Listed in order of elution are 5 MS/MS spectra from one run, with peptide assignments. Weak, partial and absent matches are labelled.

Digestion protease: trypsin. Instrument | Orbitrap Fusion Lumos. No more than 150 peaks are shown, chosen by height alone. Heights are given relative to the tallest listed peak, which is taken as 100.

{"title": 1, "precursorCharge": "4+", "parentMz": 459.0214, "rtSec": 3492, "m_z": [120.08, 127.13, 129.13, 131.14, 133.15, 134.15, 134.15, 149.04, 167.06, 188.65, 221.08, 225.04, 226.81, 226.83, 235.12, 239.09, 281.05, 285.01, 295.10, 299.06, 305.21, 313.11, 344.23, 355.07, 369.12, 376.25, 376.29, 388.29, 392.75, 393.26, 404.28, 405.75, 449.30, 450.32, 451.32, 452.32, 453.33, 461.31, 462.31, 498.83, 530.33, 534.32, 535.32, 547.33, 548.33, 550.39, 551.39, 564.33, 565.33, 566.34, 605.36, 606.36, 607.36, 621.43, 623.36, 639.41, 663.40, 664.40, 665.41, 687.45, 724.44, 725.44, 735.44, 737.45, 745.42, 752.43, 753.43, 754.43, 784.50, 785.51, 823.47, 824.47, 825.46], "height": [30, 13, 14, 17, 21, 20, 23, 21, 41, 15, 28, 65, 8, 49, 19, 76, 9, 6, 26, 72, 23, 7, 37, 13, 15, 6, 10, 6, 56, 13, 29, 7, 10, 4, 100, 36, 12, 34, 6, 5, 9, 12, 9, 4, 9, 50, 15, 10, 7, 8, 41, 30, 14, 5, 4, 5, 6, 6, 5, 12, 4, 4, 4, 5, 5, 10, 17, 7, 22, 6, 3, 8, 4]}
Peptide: [TMTpro]-VGSC[Carbamidomethyl]GAVLPHVK[TMTpro] at M+1
Confidence: 99%
Close rivals: n/a
Annotation: reporter 127.13, reporter 129.13, reporter 131.14, reporter 133.15, reporter 134.15, reporter 134.15, intact tag 305.21, y3²⁺ 344.23, a1 376.29, y4²⁺ 392.75, y4²⁺ isotope 393.26, b1 404.28, y5²⁺ 449.30, y1 451.32, y1 isotope 452.32, y1 2nd isotope 453.33, b2 461.31, b2 isotope 462.31, y6²⁺ 498.83, b3-H2O 530.33, b3 548.33, y2 550.39, y2 isotope 551.39, y3 687.45, y4 784.50, y4 isotope 785.51

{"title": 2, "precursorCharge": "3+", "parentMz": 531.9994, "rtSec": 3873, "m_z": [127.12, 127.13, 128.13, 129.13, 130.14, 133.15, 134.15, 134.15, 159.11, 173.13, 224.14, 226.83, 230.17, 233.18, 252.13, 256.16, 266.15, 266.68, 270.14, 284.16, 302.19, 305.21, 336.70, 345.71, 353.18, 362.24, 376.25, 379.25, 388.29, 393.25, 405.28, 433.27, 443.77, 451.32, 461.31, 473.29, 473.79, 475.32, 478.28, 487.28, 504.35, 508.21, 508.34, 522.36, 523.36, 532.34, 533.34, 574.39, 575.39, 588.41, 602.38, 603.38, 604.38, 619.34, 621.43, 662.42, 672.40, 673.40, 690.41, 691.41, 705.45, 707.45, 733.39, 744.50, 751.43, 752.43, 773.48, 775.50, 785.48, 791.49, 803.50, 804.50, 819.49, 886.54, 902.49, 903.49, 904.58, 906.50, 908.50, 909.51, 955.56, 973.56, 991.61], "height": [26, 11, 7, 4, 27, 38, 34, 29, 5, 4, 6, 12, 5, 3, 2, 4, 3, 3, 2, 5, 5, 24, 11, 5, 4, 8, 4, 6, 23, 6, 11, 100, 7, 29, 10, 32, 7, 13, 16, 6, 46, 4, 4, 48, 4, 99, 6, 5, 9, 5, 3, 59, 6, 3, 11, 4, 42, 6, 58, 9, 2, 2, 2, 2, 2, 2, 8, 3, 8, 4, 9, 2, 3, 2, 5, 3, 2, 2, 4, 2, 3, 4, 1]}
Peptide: [TMTpro]-GAVASLT[Dehydrated]SVAK[TMTpro]
Confidence: 80%
Close rivals: [TMTpro]-GAVASLTS[Dehydrated]VAK[TMTpro] - 10%
These differ only in where the modification sits.
Annotation for the first candidate: reporter 127.12, reporter 127.13, reporter 128.13, reporter 129.13, reporter 130.14, reporter 133.15, reporter 134.15, reporter 134.15, internal T[Dehydrated]SV-H2O 252.13, internal SLT[Dehydrated]-H2O 266.15, internal T[Dehydrated]SV 270.14, internal SLT[Dehydrated] 284.16, intact tag 305.21, b1 362.24, a2 405.28, b2 433.27, y1 451.32, a3 504.35, y2 522.36, y2 isotope 523.36, b4 603.38, b4 isotope 604.38, y3 621.43, b5-H2O 672.40, b5-H2O isotope 673.40, b5 690.41, b5 isotope 691.41, y5-H2O 773.48, a6 775.50, b6-H2O 785.48, y5 791.49, b6 803.50, b6 isotope 804.50, b7 886.54, y6 904.58, b8-H2O 955.56, b8 973.56, y7 991.61

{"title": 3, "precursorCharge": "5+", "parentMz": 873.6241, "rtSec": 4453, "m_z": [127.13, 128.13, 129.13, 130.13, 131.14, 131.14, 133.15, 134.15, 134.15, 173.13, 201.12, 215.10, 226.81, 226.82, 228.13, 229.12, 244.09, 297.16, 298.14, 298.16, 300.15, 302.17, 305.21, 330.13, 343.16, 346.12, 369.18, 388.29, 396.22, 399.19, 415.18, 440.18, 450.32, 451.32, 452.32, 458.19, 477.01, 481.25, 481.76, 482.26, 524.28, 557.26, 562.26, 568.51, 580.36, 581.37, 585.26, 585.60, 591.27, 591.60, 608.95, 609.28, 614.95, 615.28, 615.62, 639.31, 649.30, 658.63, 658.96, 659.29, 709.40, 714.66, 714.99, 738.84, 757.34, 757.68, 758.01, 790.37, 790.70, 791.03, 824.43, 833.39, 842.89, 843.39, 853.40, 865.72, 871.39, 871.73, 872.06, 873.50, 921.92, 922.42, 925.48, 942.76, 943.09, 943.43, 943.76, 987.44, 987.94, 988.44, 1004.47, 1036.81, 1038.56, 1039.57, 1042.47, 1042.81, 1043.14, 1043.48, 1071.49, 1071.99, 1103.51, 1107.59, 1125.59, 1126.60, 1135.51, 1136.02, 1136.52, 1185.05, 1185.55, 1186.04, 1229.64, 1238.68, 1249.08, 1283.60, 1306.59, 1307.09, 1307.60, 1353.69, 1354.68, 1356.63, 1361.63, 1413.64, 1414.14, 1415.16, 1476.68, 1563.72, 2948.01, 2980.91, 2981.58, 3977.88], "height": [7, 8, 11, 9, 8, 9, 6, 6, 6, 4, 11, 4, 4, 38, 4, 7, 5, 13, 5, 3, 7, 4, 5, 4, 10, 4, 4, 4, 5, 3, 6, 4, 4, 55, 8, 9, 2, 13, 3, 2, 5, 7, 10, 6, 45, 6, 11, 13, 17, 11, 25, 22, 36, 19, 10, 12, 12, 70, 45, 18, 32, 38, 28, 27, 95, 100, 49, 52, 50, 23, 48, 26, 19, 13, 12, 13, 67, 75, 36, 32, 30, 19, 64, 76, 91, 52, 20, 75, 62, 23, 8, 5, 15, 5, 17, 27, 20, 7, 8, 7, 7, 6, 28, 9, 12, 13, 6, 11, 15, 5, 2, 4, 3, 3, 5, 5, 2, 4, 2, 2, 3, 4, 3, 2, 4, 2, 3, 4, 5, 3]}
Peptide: [TMTpro]-GRDEAQPMGDDAHSAMPAQVQDVDLADISLTDEEK[TMTpro] at M+1
Confidence: 99%
Close rivals: n/a
Annotation: reporter 127.13, reporter 128.13, reporter 129.13, reporter 130.13, reporter 131.14, reporter 131.14, reporter 133.15, reporter 134.15, reporter 134.15, internal IS-CO 173.13, internal IS 201.12, internal DV 215.10, internal QV 228.13, internal DL 229.12, internal QD 244.09, internal AQP 297.16, internal AQP isotope 298.16, internal DLA 300.15, internal SLT 302.17, intact tag 305.21, internal DVD 330.13, internal VQD 343.16, internal TDE 346.12, internal PAQV 396.22, internal DLAD 415.18, y1 451.32, y1 isotope 452.32, internal QDVD 458.19, b6²⁺ 481.25, b6²⁺ isotope 481.76, b6²⁺ 2nd isotope 482.26, internal PAQVQ 524.28, b13³⁺ 562.26, y2 580.36, y2 isotope 581.37, b14³⁺ 591.27, b14³⁺ isotope 591.60, b15³⁺ 614.95, b15³⁺ isotope 615.28, b15³⁺ 2nd isotope 615.62, internal PAQVQD 639.31, b16³⁺ 658.63, b16³⁺ isotope 658.96, b16³⁺ 2nd isotope 659.29, y3 709.40, b18³⁺ 714.66, b18³⁺ isotope 714.99, b11²⁺ 738.84, b19³⁺ 757.34, b19³⁺ isotope 757.68, b19³⁺ 2nd isotope 758.01, b20³⁺ 790.37, b20³⁺ isotope 790.70, b20³⁺ 2nd isotope 791.03, y4 824.43, b13²⁺ 842.89, b13²⁺ isotope 843.39, b22³⁺ 871.39, b22³⁺ isotope 871.73, b22³⁺ 2nd isotope 872.06, b15²⁺ 921.92, b15²⁺ isotope 922.42, y5 925.48, b24³⁺ 942.76, b24³⁺ isotope 943.09, b24³⁺ 2nd isotope 943.43, b24³⁺ 3rd isotope 943.76, b16²⁺ 987.44, b16²⁺ isotope 987.94, b16²⁺ 2nd isotope 988.44, y6 1038.56, y6 isotope 1039.57, b27³⁺ 1042.47, b27³⁺ isotope 1042.81, b27³⁺ 2nd isotope 1043.14, b27³⁺ 3rd isotope 1043.48, b18²⁺ 1071.49, b18²⁺ isotope 1071.99, y7-H2O 1107.59, y7 1125.59, y7 isotope 1126.60, b19²⁺ 1135.51, b19²⁺ isotope 1136.02, b19²⁺ 2nd isotope 1136.52, b20²⁺ 1185.05, b20²⁺ isotope 1185.55, y8 1238.68, b21²⁺ 1249.08, b22²⁺ 1306.59, b22²⁺ isotope 1307.09, b22²⁺ 2nd isotope 1307.60, b10 1361.63, b24²⁺ 1413.64, b24²⁺ isotope 1414.14, b11 1476.68

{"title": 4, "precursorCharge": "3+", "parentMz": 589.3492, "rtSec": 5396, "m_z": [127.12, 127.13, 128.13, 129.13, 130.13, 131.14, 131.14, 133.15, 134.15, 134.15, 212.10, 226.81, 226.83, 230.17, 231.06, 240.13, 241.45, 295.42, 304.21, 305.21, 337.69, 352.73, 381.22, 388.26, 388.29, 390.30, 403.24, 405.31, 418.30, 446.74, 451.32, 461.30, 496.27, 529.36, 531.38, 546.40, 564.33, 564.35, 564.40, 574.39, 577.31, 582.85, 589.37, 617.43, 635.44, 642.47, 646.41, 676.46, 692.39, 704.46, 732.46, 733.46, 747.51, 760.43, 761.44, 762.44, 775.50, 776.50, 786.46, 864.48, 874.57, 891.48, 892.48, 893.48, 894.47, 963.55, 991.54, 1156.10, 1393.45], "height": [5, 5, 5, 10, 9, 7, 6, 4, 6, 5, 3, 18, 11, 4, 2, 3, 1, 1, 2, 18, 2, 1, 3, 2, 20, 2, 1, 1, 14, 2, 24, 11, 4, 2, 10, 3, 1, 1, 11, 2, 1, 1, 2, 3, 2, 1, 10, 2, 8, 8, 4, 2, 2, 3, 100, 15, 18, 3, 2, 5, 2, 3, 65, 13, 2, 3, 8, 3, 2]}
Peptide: [TMTpro]-LIDDMVAS[Dehydrated]ALK[TMTpro]
Confidence: 90%
Close rivals: n/a
Annotation: reporter 127.12, reporter 127.13, reporter 128.13, reporter 129.13, reporter 130.13, reporter 131.14, reporter 131.14, reporter 133.15, reporter 134.15, reporter 134.15, internal AS[Dehydrated]A 212.10, internal DD 231.06, internal VAS[Dehydrated] 240.13, intact tag 305.21, y4²⁺ 352.73, y5²⁺ 388.26, a1 390.30, b1 418.30, y1 451.32, b2 531.38, y2-H2O 546.40, y2 564.40, y3-H2O 617.43, y3 635.44, b3 646.41, y4 704.46, b4 761.44, b4 isotope 762.44, y5 775.50, y5 isotope 776.50, a5 864.48, y6 874.57, b5 892.48, b5 isotope 893.48, a6 963.55, b6 991.54

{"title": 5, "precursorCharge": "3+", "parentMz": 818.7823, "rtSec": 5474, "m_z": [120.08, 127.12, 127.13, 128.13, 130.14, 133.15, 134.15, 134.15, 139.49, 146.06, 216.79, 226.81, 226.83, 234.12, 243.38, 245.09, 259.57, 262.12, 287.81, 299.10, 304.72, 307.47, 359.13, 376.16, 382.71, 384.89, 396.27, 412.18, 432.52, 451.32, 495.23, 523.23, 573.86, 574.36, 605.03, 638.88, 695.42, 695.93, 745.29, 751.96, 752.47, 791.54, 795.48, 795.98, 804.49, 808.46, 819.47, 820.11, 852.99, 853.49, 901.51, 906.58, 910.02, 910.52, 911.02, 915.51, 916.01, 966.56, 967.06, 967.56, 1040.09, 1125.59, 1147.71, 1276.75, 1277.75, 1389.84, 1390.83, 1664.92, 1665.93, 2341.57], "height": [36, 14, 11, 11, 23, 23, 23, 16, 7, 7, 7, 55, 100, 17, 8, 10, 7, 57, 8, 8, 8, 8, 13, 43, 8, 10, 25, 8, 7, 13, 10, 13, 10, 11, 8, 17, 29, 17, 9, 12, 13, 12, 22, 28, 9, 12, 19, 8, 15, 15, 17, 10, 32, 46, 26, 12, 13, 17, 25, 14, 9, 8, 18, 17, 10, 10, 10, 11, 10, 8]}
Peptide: FNNFINDSLLEGAIDALK[TMTpro]R
Confidence: 99%
Close rivals: n/a
Annotation: imm F 120.08, reporter 127.12, reporter 127.13, reporter 128.13, reporter 130.14, reporter 133.15, reporter 134.15, reporter 134.15, a2 234.12, b2-NH3 245.09, b2 262.12, b3-NH3 359.13, b3 376.16, y4²⁺ 396.27, a4 495.23, b4 523.23, y8²⁺ 574.36, y9²⁺ 638.88, y10²⁺ 695.42, y10²⁺ isotope 695.93, y11²⁺ 751.96, y11²⁺ isotope 752.47, y4 791.54, y12²⁺ 795.48, y12²⁺ isotope 795.98, y13²⁺ 852.99, y13²⁺ isotope 853.49, y14-NH3²⁺ 901.51, y5 906.58, y14²⁺ 910.02, y14²⁺ isotope 910.52, y14²⁺ 2nd isotope 911.02, y15²⁺ 966.56, y15²⁺ isotope 967.06, y15²⁺ 2nd isotope 967.56, y16²⁺ 1040.09, y8 1147.71, y9 1276.75, y9 isotope 1277.75, y10 1389.84